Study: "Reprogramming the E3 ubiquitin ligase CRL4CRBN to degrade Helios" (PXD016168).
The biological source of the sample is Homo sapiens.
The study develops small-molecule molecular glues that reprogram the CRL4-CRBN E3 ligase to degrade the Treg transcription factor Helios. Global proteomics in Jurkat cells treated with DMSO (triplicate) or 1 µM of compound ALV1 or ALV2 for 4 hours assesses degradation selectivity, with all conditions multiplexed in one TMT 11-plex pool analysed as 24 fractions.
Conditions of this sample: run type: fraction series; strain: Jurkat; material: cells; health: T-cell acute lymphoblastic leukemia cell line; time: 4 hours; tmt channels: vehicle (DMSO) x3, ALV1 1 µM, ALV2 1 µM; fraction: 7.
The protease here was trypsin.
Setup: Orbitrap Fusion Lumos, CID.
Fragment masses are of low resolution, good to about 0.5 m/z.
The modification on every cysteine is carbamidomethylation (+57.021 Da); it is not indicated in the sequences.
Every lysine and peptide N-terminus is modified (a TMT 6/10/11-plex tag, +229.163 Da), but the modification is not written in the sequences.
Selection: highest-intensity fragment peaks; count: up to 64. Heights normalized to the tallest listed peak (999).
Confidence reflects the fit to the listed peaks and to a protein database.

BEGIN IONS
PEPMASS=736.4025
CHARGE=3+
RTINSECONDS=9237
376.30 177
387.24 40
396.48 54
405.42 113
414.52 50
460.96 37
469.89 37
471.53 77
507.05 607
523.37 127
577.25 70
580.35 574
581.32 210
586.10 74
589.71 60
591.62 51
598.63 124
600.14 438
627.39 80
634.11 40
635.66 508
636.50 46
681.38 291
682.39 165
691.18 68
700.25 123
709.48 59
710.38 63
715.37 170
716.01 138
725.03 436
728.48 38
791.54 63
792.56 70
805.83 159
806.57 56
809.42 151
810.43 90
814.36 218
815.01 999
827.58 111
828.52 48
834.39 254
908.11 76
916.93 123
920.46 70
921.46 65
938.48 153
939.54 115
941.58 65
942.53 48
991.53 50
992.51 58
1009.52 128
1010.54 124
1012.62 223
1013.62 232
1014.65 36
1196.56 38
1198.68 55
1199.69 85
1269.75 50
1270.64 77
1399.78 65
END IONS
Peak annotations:
376.30 → y1
523.37 → y2
580.35 → y3
681.38 → y4
809.42 → y5
405.42 → y5^2
938.48 → y6
469.89 → y6^2
1009.52 → y7
598.63 → y8^2
634.11 → y9^2
627.39 → b5
728.48 → b6
827.58 → b7
941.58 → b8
471.53 → b8^2
1012.62 → b9
507.05 → b9^2
1198.68 → b10
600.14 → b10^2
1269.75 → b11
635.66 → b11^2
700.25 → b12^2
814.36 → b14^2
916.93 → b16^2
920.46 → y6-H2O
991.53 → y7-H2O
992.51 → y7-NH3
710.38 → b6-H2O
581.32 → y3+i
682.39 → y4+i
810.43 → y5+i
828.52 → b7+i
939.54 → y6+i
942.53 → b8+i
Best match: AAALATVNAWAEQTGM(+15.99)K (confidence 99%)
Precursor mass error: +1.6 ppm | Intensity explained: 60% | Cleavages seen: 12 of 16 | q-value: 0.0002 | Protein: Cytoskeleton-associated protein 5 (CKAP5, Q14008) | Taxon: Homo sapiens | Measured neutral mass: 2206.186 Da